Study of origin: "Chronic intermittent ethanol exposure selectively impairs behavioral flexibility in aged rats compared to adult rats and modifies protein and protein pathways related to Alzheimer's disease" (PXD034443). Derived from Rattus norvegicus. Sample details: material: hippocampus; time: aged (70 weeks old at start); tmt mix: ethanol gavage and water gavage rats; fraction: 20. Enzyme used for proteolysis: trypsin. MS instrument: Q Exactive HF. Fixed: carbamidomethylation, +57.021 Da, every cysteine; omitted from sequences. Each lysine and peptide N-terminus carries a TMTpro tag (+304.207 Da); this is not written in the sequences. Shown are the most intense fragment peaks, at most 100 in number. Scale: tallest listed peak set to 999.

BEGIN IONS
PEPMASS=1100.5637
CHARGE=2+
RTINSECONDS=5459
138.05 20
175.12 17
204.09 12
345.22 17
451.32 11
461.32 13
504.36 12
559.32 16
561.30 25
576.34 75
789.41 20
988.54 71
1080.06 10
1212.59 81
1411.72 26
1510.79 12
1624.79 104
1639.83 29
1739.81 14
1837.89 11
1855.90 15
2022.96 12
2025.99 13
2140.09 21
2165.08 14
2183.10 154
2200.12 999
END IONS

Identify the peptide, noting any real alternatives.
RDPLSDFFEVESELGR (confidence 0.99)

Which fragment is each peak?
p (2200.12); y14 (1624.79); y10 (1212.59); b2 (576.34); b6 (988.54); b11 (1639.83); b9 (1411.72); y5 (561.30); y7 (789.41); y1 (175.12); y3 (345.22); b2-NH3 (559.32); b13 (1855.90); y15 (1739.81); b15 (2025.99); b1 (461.32); b10 (1510.79); b13-H2O (1837.89)

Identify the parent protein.
Calcium/calmodulin-dependent protein kinase type IV (Camk4, P13234), residues 35 to 50; it is shared, with other genes numbering 1.

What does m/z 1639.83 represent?
The peak at m/z 1639.83 is assigned to b11, which represents the first 11 residues (RDPLSDFFEVE), charge 1+.

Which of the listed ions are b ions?
b1, b2, b6, b9, b10, b11, b13 and b15.

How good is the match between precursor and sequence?
Calc. m/z 1100.5639, error -0.2 ppm.